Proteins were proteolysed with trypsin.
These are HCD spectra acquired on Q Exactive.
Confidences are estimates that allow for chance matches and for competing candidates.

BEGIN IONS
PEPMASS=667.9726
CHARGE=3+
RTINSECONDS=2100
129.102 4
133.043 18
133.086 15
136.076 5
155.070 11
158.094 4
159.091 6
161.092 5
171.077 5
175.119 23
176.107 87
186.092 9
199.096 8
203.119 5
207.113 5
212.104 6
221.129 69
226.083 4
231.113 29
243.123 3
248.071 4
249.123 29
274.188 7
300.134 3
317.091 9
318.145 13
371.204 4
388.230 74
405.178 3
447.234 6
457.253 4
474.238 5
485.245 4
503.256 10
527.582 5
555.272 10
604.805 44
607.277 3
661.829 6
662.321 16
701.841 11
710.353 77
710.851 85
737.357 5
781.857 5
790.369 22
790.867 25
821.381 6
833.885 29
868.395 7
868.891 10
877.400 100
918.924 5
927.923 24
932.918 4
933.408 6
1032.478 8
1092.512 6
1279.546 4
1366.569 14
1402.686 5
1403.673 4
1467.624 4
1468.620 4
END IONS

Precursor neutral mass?
In daltons, 2000.896, from (m/z − 1.00728) × 3.

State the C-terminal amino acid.
Arginine (R).

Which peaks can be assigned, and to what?
imm. C(cam) 133.043 | y1-NH3+ 158.094 | y1+ 175.119 | int PN 212.104 | a2+ 221.129 | b2-H2O+ 231.113 | int SC(+57.02) 248.071 | b2+ 249.123 | y2+ 274.188 | b3-H2O+ 318.145 | y3-NH3+ 371.204 | y3+ 388.230 | b4-H2O+ 405.178 | y7++ 447.234 | y4-H2O+ 485.245 | y4+ 503.256 | y9++ 555.272 | y10++ 604.805 | y11++ 661.829 | y12-NH3++ 701.841 | y12++ 710.353 | y12++ M+1 710.851 | y6+ 737.357 | y13-NH3++ 781.857 | y13++ 790.369 | y13++ M+1 790.867 | y14++ 833.885 | y15-H2O++ 868.395 | y15-NH3++ 868.891 | y15++ 877.400 | y16-H2O++ 918.924 | y16++ 927.923 | y9-NH3+ 1092.512

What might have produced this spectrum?
FTSSC(+57.02)PNVSERSFDNVR, secure

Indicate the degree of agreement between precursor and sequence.
The m/z should be 667.9743 in theory, so the error is -2.5 ppm.

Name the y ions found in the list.
y1, y2, y3, y4, y6, y7, y9, y10, y11, y12, y13, y14, y15 and y16.

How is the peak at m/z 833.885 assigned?
m/z 833.885 is y14++: the last 14 residues (SCPNVSERSFDNVR), charge 2+.

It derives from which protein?
Beta-crystallin A3 (CRYBA1, P05813), residues 48 to 64.